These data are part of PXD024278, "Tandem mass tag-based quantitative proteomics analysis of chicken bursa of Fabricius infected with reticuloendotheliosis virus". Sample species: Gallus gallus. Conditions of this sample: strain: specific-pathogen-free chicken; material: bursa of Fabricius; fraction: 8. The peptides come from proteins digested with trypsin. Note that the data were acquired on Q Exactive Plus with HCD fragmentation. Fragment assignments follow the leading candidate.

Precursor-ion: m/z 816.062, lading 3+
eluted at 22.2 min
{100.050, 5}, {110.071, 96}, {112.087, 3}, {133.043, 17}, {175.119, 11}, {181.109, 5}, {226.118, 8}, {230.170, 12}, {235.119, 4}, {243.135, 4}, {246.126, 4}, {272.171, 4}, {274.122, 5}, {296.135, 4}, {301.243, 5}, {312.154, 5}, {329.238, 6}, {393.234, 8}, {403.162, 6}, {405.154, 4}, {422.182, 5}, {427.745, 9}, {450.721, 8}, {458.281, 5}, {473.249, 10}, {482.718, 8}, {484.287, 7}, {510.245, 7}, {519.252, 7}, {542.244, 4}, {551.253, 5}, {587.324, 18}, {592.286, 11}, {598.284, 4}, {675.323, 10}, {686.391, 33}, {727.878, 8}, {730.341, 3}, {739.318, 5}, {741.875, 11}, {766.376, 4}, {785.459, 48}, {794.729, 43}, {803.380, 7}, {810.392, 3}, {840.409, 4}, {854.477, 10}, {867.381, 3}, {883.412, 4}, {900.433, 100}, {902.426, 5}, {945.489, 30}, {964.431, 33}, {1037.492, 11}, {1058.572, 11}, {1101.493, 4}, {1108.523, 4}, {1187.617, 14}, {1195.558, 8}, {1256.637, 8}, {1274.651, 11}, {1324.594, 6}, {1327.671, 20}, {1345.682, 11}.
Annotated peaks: 110.07 [Imm-H], 112.09 [Imm-R-NH3], 133.04 [Imm-C(cam)], 175.12 [y1], 226.12 [internal-PQ], 230.17 [tag ion], 235.12 [internal-HP], 243.14 [internal-LE], 246.13 [internal-C[+57.0215]L-CO], 274.12 [internal-C[+57.0215]L], 296.14 [internal-SAH], 301.24 [a1], 329.24 [b1], 403.16 [internal-C[+57.0215]LE], 405.15 [y3-NH3], 422.18 [y3], 450.72 [y8-CH4SO²⁺], 458.28 [b2], 482.72 [y8²⁺], 519.25 [y9-CH4SO²⁺], 542.24 [y9-H2O²⁺], 551.25 [y9²⁺], 587.32 [b3], 592.29 [y5], 675.32 [y6-CH4SO], 686.39 [b4], 739.32 [y6], 741.88 [b11²⁺], 785.46 [b5], 794.73 [p-CH4SO³⁺], 803.38 [y7-CH4SO], 810.39 [p-NH3³⁺], 867.38 [y7], 900.43 [y8-CH4SO], 945.49 [b6], 964.43 [y8], 1037.49 [y9-CH4SO], 1058.57 [b7], 1101.49 [y9], 1108.52 [y10-CH4SO], 1187.62 [b8], 1195.56 [y11-CH4SO], 1256.64 [b9-H2O], 1274.65 [b9], 1327.67 [b10-H2O], 1345.68 [b10]
Peptide call: [+229.1629]-VEEVVC[+57.0215]LESAHPQM[+15.9949]GLSC[+57.0215]R
Confidence in the match: very high
PTMs: a TMT 6/10/11-plex tag on the N-terminus, carbamidomethylation on C6, oxidation on M14 and carbamidomethylation on C18; Chemical formula: C98[13C]4H169N28[15N]O34S3; Share of listed intensity explained: 86%; Species: Gallus gallus; Precursor neutral mass: 2445.164 Da